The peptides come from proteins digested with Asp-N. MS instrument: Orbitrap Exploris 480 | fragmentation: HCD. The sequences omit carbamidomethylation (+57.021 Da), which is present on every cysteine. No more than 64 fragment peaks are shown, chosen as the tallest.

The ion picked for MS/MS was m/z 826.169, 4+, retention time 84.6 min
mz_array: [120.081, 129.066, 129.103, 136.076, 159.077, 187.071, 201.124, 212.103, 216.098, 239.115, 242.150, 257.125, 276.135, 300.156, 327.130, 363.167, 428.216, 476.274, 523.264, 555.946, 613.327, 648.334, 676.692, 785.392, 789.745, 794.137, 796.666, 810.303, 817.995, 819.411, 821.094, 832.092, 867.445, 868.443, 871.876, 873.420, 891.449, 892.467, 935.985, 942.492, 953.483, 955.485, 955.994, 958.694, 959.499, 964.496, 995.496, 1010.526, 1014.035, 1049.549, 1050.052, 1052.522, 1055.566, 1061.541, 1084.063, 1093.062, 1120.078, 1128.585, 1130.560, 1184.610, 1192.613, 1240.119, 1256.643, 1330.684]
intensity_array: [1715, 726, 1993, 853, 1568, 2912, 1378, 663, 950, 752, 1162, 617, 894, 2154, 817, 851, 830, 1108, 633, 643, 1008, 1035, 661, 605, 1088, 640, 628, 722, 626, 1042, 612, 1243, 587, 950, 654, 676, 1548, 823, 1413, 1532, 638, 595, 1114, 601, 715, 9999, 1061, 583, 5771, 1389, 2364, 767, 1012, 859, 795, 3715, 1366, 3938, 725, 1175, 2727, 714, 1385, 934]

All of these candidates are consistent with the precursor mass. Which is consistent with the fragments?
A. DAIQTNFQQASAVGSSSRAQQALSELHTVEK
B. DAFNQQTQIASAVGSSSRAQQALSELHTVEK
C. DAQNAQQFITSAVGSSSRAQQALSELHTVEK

A. b and y ions matched: 17 for A, 13 for B and 12 for C.

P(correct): 0.99
Ions assigned: 120.08 immonium F, 129.10 y1-18, 159.08 a2, 187.07 b2, 201.12 LS internal, 216.10 TN internal, 239.12 HT internal, 242.15 IQ internal, 257.13 QQ internal, 276.14 FQ internal, 300.16 b3, 363.17 TNF internal, 428.22 b4, 476.27 y4, 613.33 y5, 892.47 y16^2, 935.99 y17^2, 942.49 y8, 955.49 y18-18^2, 955.99 y18-17^2, 964.50 y18^2, 1014.04 y19^2, 1049.55 y20^2, 1050.05 y20^2+i, 1052.52 b30^3, 1055.57 y9, 1084.06 y21-18^2, 1093.06 y21^2, 1120.08 y22-17^2, 1128.59 y22^2, 1192.61 y23^2, 1256.64 y24^2